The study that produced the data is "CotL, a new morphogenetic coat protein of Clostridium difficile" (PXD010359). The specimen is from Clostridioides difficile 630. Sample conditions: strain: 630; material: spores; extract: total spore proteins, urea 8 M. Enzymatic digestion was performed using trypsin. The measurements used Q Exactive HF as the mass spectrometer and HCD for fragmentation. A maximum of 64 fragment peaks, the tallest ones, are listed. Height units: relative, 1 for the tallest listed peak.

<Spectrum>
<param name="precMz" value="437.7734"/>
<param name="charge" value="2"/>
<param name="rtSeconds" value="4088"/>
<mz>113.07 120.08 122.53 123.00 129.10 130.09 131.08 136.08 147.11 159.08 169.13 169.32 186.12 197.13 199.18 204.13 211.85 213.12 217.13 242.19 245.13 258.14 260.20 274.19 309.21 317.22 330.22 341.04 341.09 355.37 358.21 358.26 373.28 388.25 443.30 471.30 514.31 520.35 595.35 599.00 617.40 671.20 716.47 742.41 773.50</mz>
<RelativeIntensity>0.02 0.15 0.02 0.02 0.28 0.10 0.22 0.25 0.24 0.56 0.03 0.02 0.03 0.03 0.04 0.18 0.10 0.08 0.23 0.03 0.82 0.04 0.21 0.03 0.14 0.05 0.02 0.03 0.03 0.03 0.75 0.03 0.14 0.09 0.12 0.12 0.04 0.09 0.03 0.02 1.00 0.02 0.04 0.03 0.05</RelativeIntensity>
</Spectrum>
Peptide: TGVPFIIK
Probability: 99%
Modifications: none | Formula: C43H71N9O10 | Calculated monoisotopic mass: 873.5324 Da | Source protein: Stage IV sporulation protein (spoIV, Q182D1) | Position in protein: 72-79
Identified fragments: y1 (147.11), y2 (260.20), y3 (373.28), y4 (520.35), y5 (617.40), y5++ (309.21), y6 (716.47), y7 (773.50), b2 (159.08), b3 (258.14), y1-H2O (129.10), y1-NH3 (130.09), y2-H2O (242.19), a2 (131.08), int VP-CO (169.13), int VP (197.13), int PF-CO (217.13), int PF (245.13), int PFI (358.21), int PFII (471.30), imm F (120.08)